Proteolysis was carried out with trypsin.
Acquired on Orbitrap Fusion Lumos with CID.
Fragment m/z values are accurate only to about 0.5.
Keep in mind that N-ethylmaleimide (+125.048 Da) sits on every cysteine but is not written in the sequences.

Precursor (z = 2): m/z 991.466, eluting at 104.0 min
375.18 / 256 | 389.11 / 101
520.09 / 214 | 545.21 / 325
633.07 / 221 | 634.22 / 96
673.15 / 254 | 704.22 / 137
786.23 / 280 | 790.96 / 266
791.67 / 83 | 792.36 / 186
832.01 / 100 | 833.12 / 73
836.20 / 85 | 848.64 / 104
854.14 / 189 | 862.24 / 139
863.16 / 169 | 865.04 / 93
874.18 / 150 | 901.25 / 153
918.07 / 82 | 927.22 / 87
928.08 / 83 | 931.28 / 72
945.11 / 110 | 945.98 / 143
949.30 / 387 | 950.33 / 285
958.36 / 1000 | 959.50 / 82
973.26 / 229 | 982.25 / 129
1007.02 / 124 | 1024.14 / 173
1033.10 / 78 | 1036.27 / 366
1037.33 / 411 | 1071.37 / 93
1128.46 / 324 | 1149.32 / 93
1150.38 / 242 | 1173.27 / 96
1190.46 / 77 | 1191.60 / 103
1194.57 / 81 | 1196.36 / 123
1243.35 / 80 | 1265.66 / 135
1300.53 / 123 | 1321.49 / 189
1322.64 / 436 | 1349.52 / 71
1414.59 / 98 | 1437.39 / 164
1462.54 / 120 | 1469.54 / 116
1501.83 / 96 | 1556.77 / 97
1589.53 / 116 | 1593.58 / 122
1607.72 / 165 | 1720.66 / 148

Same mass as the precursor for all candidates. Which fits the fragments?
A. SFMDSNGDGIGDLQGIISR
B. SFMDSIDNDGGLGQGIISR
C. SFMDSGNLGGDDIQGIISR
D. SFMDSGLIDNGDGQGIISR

The answer is A. Ion matches (b and y): 19 for A, 9 for B, 13 for C and 9 for D.

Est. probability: 99%
Peak assignments:
- 375.18: y3
- 545.21: y5
- 673.15: y6
- 786.23: y7
- 836.20: b8-H2O
- 854.14: b8
- 874.18: y17^2
- 901.25: y8
- 958.36: y9
- 959.50: y9+i
- 982.25: precursor-H2O^2
- 1024.14: b10
- 1071.37: y10
- 1128.46: y11
- 1196.36: b12
- 1243.35: y12
- 1300.53: y13
- 1414.59: y14
- 1437.39: b14
- 1501.83: y15
- 1589.53: b16-H2O
- 1607.72: b16
- 1720.66: b17